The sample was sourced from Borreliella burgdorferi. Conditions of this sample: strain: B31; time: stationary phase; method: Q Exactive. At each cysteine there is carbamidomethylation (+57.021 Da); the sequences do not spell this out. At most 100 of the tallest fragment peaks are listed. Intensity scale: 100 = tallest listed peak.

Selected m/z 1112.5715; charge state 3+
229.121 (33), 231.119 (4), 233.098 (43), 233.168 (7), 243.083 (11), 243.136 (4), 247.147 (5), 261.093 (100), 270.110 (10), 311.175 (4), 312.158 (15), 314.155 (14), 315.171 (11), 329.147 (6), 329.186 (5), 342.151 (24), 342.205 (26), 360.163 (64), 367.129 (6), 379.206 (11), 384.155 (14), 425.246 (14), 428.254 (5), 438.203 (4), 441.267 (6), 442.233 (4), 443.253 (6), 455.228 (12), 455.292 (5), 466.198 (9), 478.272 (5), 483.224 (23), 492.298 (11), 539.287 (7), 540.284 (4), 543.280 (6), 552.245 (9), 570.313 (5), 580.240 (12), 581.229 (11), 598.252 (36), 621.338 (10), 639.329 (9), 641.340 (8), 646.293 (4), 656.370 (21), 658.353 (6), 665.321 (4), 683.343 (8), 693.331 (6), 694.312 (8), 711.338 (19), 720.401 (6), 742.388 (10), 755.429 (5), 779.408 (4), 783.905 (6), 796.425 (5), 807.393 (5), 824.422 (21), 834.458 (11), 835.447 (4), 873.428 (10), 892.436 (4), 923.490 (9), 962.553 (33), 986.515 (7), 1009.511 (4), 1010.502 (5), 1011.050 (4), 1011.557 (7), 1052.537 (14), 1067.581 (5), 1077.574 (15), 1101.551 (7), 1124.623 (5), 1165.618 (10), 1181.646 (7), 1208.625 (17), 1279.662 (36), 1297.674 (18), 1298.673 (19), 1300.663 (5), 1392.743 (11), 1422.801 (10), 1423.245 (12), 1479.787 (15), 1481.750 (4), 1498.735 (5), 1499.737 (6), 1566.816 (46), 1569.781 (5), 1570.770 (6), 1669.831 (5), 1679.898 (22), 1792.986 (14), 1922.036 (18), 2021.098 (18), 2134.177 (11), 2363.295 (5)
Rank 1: EMVMPGDN(+0.98)VDIIVELISSIAMDKNVEFAVR (70%); else EMVMPGDNVDIIVELISSIAMDKNVEFAVR at M+1 (30%)
A deamidated peptide is hard to tell from a heavier isotope of the unmodified one.
Precursor neutral mass: 3334.693 Da
Ion assignments for the leading candidate: 229.121 is int(DI), 231.119 is int(MV), 233.098 is a2, 243.083 is b2-H2O, 243.136 is int(EL), 261.093 is b2, 270.110 is int(PGD), 311.175 is y5++, 342.151 is b3-H2O, 342.205 is int(DII), 360.163 is b3, 443.253 is int(ELIS), 455.292 is int(IIVE), 492.298 is y4, 539.287 is y9++, 621.338 is y5, 720.401 is y6, 783.905 is y14++, 834.458 is y7, 962.553 is y8, 1011.050 is y18++, 1011.557 is y18++ isotope, 1067.581 is y19++, 1077.574 is y9, 1181.646 is y21++, 1208.625 is y10, 1279.662 is y11, 1392.743 is y12, 1423.245 is y26++, 1479.787 is y13, 1566.816 is y14, 1679.898 is y15, 1792.986 is y16, 1922.036 is y17, 2021.098 is y18, 2134.177 is y19